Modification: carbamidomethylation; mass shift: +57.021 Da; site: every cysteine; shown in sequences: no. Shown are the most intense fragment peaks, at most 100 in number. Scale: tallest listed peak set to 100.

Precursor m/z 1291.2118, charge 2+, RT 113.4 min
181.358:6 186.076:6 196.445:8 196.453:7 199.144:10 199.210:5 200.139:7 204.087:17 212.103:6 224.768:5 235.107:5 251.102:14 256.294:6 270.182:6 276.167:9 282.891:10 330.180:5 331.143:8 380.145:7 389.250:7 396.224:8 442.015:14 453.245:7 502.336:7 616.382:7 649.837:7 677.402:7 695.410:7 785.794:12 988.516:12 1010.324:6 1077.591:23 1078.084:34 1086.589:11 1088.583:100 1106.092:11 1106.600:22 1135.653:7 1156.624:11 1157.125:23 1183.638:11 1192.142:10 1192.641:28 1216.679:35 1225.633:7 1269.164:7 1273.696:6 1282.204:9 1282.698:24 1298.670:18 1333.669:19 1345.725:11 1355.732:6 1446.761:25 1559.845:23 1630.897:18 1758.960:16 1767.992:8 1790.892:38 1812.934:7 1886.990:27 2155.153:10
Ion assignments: y2 (276.167); y3 (389.250); y4 (502.336); y5 (616.382); y9 (1088.583); y10 (1216.679); y11 (1345.725); y12 (1446.761); y13 (1559.845); y14 (1630.897); y15 (1758.960); y16 (1886.990); y19(2+) (1077.591); y20(2+) (1106.092); y21(2+) (1156.624); y22(2+) (1192.142); b2 (199.144); b3 (270.182); b8 (695.410); b12 (1135.653); y22-NH3(2+) (1183.638); b8-H2O (677.402); prec-H2O(2+) (1282.204); prec-NH3(2+) (1282.698); int. PN (212.103); int. PGLQ (396.224); y19(2+) 13C (1078.084); y20(2+) 13C (1106.600); y21(2+) 13C (1157.125); y22(2+) 13C (1192.641)
Putative peptide: VVATGPGLQQALTEKPNNFNIITR
Confidence in the match: very strong
Could also be: none found
Molecular formula: C114H189N33O35
Matched intensity: 64%
Backbone bonds with an ion: 16 of 23
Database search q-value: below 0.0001
Protein match: Filamin B (FLNB, A0A671XTP3)
Organism: Sparus aurata
Precursor neutral mass: 2580.409 Da
Order not shown by the fragments: P6-L8, P16-F19, T23-R24

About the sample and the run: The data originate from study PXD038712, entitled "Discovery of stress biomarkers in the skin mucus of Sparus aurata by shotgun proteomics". Organism of origin: Sparus aurata. Sample details: material: skin mucus; treatment: hypoxia. Proteolysis: trypsin. The mass spectrometer was Q Exactive.